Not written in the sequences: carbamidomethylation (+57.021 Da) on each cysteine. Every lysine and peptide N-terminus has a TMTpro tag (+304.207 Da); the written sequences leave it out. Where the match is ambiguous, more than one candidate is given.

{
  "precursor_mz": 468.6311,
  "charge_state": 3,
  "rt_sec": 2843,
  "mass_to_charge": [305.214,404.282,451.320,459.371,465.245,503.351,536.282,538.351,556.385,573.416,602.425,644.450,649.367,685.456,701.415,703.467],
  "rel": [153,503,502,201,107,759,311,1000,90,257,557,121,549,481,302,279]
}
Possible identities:
* VVVTYSK [0.99]
PTMs: only the fixed ones
Calculated monoisotopic mass: 1402.8681 Da
Explained intensity: 73%
Bonds covered: 6 of 6
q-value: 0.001
From protein: Cation-independent mannose-6-phosphate receptor (IGF2R, P11717)
Residues: 2072-2078
Observed mass: 1402.871 Da
Assignments:
451.320	y1 +K
538.351	y2 +S
701.415	y3 +Y
404.282	b1 +V
503.351	b2 +V
602.425	b3 +V
703.467	b4 +T
685.456	b4-H2O
305.214	tag ion

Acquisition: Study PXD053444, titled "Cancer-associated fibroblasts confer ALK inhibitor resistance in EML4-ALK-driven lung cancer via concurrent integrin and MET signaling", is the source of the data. Source organism: Homo sapiens. The study asks how cancer-associated fibroblasts make EML4-ALK-driven non-small cell lung cancer cells resistant to ALK kinase inhibitors. Cell-type-specific labelling with amino acid precursors (CTAP) was combined with TMTpro 16-plex expression proteomics to compare cancer cells in monoculture and in coculture with fibroblasts, treated with vehicle (DMSO) or an ALK inhibitor, with 4 replicates each. All runs here are high-pH fractions of one multiplexed pool. Conditions of this sample: run type: fraction series; extract: whole proteome (no phospho-enrichment); tmt channels: vehicle (DMSO) or ALK inhibitor (AL1), monoculture or coculture with fibroblasts, 4 replicates each; fraction: 23. The protease here was trypsin. Instrument | Q Exactive.